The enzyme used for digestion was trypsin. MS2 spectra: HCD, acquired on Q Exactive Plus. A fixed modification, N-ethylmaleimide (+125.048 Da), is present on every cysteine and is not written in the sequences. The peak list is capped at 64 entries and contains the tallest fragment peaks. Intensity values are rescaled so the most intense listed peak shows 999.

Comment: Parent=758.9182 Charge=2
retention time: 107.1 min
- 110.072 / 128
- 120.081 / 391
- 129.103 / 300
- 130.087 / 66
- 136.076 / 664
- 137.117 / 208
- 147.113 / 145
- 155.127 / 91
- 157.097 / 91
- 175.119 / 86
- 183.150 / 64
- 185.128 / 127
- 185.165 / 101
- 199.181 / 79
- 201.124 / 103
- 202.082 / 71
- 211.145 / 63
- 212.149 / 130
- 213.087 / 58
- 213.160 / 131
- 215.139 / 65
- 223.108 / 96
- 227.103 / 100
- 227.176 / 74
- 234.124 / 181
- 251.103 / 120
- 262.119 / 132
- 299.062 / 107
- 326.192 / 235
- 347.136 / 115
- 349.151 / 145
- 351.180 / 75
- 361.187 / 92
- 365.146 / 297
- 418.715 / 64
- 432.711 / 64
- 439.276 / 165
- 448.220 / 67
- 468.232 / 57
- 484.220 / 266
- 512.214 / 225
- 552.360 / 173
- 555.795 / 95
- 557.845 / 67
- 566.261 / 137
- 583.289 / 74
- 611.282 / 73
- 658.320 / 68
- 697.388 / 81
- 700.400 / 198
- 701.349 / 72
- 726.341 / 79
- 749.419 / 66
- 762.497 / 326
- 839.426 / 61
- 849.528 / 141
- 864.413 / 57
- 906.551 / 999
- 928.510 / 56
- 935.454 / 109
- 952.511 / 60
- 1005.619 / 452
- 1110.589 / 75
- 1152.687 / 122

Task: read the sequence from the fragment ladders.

Precursor at m/z 758.9182 and 2+, hence neutral mass 1515.822 Da.

y series, reading in from the C-terminus, initial value water plus a proton (19.018):
y1 155.127: +136.109 = K(+8.01)
y2 212.149: +57.022 = G
y3 326.192: +114.043 = N
y4 439.276: +113.084 = L/I
y5 552.360: +113.084 = L/I
y7 762.497: +210.137 = a gap, perhaps L/I + P
y8 849.528: +87.031 = S
y9 906.551: +57.023 = G
y10 1005.619: +99.068 = V
y11 1152.687: +147.068 = F
From the final y ion to the full peptide (MH+): 364.14 = an unresolved gap

b series, read from the N-terminus, starting from a proton (1.007):
b2 251.103: +250.096 = a gap, perhaps S + Y
b3 365.146: +114.043 = N
b4 512.214: +147.068 = F
b5 611.282: +99.068 = V

Together the steps give {250.096}NFVGS{210.137}LLNGK[Label:13C(6)15N(2)], with each open stretch written as its mass. L stands for leucine or isoleucine, which have the same mass.

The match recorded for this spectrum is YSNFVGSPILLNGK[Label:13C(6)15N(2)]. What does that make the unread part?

250.096: YS, 250.095 by calculation
210.137: PI, 210.137 by calculation
The peptide's calculated mass is 1515.818 Da.

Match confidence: 0.99
Interpreted peaks: {"y9": 906.551, "imm. Y": 136.076, "y10": 1005.619, "imm. F": 120.081, "y7": 762.497, "internal VG-CO": 129.103, "b3": 365.146, "a4": 484.220, "y3": 326.192, "b4": 512.214, "y1-H2O": 137.117, "internal NF-CO": 234.124, "y5": 552.360, "y4": 439.276, "internal SNF": 349.151, "y8": 849.528, "internal NF": 262.119, "y2": 212.149, "y11": 1152.687, "b2": 251.103, "b3-H2O": 347.136, "a2": 223.108, "internal NFV": 361.187, "internal VG": 157.097, "y1": 155.127, "internal IL-CO": 199.181, "internal IL": 227.176, "a5": 583.289, "b5": 611.282, "internal SN": 202.082, "internal SNFV": 448.220, "internal PI-CO": 183.150, "internal PI": 211.145}